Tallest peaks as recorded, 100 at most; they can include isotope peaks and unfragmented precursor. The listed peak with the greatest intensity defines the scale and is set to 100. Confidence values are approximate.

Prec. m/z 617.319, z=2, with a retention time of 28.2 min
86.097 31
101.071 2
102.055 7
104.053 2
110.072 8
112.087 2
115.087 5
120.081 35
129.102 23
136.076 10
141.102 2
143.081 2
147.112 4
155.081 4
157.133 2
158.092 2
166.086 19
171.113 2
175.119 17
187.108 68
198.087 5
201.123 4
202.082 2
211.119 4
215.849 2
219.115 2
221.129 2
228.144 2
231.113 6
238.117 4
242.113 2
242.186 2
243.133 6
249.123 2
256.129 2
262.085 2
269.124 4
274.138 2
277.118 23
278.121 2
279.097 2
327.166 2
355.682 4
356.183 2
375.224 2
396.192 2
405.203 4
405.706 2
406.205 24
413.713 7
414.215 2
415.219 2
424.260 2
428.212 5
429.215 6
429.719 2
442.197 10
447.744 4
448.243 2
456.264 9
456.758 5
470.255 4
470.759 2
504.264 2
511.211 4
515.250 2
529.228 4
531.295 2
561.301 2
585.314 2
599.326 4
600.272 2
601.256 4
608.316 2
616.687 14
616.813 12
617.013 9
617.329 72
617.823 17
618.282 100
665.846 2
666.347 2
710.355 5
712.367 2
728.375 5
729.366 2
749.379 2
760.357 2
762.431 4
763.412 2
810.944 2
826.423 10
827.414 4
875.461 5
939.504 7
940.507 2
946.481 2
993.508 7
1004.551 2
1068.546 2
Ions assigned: y1 +F at 166.086 | b2 +IK at 242.186 | b7 at 826.423 | b7++ at 413.713 | b8 +I at 939.504 | b8++ at 470.255 | b9 +E at 1068.546 | y2-H2O at 277.118 | b7-NH3++ at 405.203 | b9-CH4SO at 1004.551 | precursor-CH4SO++ at 585.314 | precursor-H2O++ at 608.316 | imm L/I at 86.097 | imm E at 102.055 | imm M at 104.053 | imm H at 110.072 | imm F at 120.081 | y2-H2O 13C at 278.121 | b7-NH3++ 13C at 405.706 | b7++ 13C at 414.215 | b8++ 13C at 470.759 | b8 13C at 940.507
Peptide call: IKHVM(+15.99)SNIEF (very strong, 98%)
Modifications: oxidation on M5
Elemental formula: C55H88N14O16S
Share of listed intensity explained: 23%
Bond coverage: 4 of 9
Species: Frankia alni
Order not fixed by the main ion series: I1-K2, H3-N7

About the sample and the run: Sample species: Frankia alni ACN14a. The sample: strain: ACN14a. Protein cleavage by trypsin. MS/MS acquired on Q Exactive.